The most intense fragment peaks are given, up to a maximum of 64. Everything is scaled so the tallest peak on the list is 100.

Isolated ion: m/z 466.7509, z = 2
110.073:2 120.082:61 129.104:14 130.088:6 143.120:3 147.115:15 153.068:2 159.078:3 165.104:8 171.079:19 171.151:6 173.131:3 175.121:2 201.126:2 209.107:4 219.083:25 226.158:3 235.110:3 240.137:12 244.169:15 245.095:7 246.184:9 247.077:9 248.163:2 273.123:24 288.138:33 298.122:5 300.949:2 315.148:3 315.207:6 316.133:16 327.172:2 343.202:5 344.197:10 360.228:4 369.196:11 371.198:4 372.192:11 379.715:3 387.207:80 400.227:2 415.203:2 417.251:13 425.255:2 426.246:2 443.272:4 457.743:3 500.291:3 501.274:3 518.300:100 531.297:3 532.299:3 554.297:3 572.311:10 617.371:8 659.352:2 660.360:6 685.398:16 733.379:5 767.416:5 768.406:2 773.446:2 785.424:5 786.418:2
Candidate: FN[-17.0265]AVTGNVK, probability 0.75
Precursor neutral mass: 931.487 Da
Fragment matches:
Imm-F 120.08
y1-H2O 129.10
y1-NH3 130.09
y1 147.12
TG internal 159.08
VT-CO internal 173.13
VT internal 201.13
b2 245.10
y2 246.18
TGN internal 273.12
a3 288.14
b3-H2O 298.12
b3 316.13
y3-NH3 343.20
y3 360.23
VTGN internal 372.19
a4 387.21
y4-NH3 400.23
b4 415.20
y4 417.25
precursor-H2O++ 457.74
y5-H2O 500.29
y5-NH3 501.27
y5 518.30
y6 617.37
y8-H2O 767.42
y8-NH3 768.41
y8 785.42

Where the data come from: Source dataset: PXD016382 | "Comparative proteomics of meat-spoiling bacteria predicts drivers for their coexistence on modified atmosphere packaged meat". Digestion of the proteins employed trypsin. Spectra were recorded on Q Exactive HF-X using HCD fragmentation.